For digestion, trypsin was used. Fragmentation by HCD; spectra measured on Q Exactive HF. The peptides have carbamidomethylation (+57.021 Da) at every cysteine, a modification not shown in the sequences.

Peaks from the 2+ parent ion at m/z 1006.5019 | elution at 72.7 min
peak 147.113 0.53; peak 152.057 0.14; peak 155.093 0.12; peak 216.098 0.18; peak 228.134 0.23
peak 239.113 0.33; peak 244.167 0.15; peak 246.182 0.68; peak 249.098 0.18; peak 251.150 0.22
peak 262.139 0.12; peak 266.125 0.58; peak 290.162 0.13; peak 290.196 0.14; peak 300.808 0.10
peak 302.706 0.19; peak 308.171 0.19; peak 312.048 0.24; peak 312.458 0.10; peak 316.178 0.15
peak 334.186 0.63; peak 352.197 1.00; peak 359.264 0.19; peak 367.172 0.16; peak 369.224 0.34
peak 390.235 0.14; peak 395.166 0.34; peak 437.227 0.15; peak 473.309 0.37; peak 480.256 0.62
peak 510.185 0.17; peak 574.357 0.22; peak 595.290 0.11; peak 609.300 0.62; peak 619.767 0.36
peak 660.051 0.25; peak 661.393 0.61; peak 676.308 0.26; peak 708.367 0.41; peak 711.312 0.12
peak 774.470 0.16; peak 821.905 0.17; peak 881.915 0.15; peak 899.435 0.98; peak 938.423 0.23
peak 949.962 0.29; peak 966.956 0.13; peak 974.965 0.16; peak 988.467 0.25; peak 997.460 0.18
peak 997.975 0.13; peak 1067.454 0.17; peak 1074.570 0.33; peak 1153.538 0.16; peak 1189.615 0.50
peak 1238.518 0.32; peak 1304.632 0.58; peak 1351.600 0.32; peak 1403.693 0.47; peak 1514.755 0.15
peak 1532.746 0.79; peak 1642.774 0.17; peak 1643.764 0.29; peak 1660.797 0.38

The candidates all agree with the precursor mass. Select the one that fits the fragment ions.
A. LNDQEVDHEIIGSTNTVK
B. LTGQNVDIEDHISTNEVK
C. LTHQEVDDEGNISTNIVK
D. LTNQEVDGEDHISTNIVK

Answer: C

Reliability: confident, 99%
Annotated peaks: 147.113 = y1, 246.182 = y2, 359.264 = y3, 473.309 = y4, 574.357 = y5, 661.393 = y6, 774.470 = y7, 1074.570 = y10, 1189.615 = y11, 1304.632 = y12, 1403.693 = y13, 1532.746 = y14, 1660.797 = y15, 899.435 = y16 2+, 949.962 = y17 2+, 352.197 = b3, 480.256 = b4, 609.300 = b5, 708.367 = b6, 938.423 = b8, 1067.454 = b9, 1238.518 = b11, 619.767 = b11 2+, 1351.600 = b12, 676.308 = b12 2+, 1514.755 = y14-H2O, 1642.774 = y15-H2O, 1643.764 = y15-NH3, 821.905 = y15-H2O 2+, 334.186 = b3-H2O, 711.312 = b13-NH3 2+, 997.975 = p-NH3 2+, 216.098 = internal-TN, 228.134 = internal-NI, 239.113 = internal-TH, 266.125 = internal-HQ, 367.172 = internal-THQ, 395.166 = internal-HQE